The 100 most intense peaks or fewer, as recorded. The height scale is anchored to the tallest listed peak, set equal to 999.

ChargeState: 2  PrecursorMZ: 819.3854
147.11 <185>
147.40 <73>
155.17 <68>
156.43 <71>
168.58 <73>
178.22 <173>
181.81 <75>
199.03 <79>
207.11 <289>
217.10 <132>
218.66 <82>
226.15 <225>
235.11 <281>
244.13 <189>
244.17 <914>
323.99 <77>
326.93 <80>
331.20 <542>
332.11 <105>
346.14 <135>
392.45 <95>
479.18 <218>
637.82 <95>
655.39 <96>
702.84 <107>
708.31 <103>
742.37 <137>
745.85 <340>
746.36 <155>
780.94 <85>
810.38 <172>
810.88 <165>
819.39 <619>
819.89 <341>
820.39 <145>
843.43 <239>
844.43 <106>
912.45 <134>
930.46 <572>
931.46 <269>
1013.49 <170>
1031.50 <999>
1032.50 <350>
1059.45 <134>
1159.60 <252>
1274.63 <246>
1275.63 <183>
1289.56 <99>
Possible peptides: not identified
Measured neutral mass: 1636.756 Da

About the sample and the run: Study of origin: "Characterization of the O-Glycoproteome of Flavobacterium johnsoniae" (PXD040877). This one is from Flavobacterium johnsoniae UW101. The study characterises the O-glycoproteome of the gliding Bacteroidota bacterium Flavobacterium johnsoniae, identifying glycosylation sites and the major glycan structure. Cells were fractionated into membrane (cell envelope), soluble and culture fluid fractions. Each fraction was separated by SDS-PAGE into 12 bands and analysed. Recorded for this sample: strain: UW101; extract: SDS-PAGE gel bands, trypsin digest. Digestion enzyme: trypsin. Measurements were performed with Orbitrap Fusion Lumos as the instrument.